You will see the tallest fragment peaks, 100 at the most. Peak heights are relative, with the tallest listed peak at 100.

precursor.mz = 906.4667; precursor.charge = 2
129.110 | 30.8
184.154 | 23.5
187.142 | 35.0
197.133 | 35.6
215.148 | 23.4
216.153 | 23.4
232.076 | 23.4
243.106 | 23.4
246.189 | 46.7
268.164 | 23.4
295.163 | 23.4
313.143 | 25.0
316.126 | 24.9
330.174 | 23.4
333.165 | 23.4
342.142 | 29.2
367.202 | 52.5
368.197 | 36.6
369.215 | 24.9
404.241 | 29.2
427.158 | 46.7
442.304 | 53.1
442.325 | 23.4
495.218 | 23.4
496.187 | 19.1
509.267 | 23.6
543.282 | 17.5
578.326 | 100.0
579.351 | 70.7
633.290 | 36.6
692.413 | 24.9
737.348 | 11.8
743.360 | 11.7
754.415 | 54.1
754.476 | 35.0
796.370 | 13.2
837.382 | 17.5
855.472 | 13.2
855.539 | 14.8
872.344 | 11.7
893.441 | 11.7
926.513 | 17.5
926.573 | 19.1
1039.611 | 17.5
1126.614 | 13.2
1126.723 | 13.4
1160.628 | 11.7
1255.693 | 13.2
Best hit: NSGGAGLESIATPSQPVVK
Confidence in the match: secure, 99%
PTMs: none; Formula: C77H130N22O28; Error: -13.0 ppm; Bonds covered: 9 of 18; From protein: Cell division protein FtsZ (ftsZ, A0A377RUK0); Location: 339-357; Taxon: Helicobacter pylori; Measured neutral mass: 1810.919 Da
Assigned peaks:
- 442.304: y4
- 246.189: y2
- 427.158: b6-NH3
- 754.476: y7
- 316.126: b4
- 509.267: int PSQPV
- 243.106: int GGAG
- 926.513: y9
- 1039.611: y10
- 855.472: y8
- 1126.614: y11
- 1255.693: y12

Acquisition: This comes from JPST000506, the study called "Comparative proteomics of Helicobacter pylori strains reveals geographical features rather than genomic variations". Conditions of this sample: organism: Helicobacter pylori. The peptides come from proteins digested with trypsin.